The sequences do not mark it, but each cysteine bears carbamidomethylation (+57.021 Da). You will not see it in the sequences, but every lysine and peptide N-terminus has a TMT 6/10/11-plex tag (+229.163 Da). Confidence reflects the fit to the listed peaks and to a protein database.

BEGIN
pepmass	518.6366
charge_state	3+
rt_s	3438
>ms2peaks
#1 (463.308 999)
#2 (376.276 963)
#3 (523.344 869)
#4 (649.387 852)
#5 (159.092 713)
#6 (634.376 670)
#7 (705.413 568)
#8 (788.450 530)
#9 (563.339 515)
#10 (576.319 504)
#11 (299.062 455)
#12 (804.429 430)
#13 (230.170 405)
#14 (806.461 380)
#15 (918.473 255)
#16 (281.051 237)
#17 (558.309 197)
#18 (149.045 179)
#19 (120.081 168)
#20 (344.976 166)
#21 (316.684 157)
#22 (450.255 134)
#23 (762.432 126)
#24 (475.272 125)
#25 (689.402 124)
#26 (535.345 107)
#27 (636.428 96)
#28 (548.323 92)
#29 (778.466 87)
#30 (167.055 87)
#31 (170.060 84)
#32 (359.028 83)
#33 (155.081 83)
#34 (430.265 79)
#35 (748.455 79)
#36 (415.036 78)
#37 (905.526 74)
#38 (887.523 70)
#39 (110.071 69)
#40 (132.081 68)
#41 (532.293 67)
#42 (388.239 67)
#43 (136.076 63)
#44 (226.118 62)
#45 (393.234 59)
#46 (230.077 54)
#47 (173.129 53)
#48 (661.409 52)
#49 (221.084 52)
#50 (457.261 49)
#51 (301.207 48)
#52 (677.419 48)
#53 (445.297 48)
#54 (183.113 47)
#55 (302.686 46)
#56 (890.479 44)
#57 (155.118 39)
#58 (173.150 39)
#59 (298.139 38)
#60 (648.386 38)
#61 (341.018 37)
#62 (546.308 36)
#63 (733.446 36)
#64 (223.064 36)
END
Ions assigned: [(120.081, "F immonium"), (230.170, "intact tag"), (301.207, "b_1"), (376.276, "y_1"), (388.239, "b_2"), (457.261, "b_3-H2O"), (475.272, "b_3"), (523.344, "y_2"), (548.323, "a_4"), (558.309, "b_4-H2O"), (576.319, "b_4"), (636.428, "y_3"), (661.409, "a_5"), (689.402, "b_5"), (733.446, "y_4-NH3"), (804.429, "b_6"), (890.479, "a_7"), (918.473, "b_7")]
Best candidate: ASSTLDNLFK
Match probability: 99%
Not ruled out: -
Mods: only the fixed ones; Calculated mass: 1552.8867 Da; Precursor mass error: +0.8 ppm; Intensity explained: 34%; Bond coverage: 9 of 9; Protein: Protein S100-G (S100g, P97816); Protein positions: 46-55; Observed mass: 1552.888 Da; Order taken from the database: none

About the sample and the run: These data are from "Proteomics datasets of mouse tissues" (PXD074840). Taxonomy: Mus musculus. Sample details: strain: C57BL/6N; sex: male and female mixed in TMT set. Protein digestion was performed with trypsin. The fragmentation method was HCD, and the measurements were made on Orbitrap Exploris 240.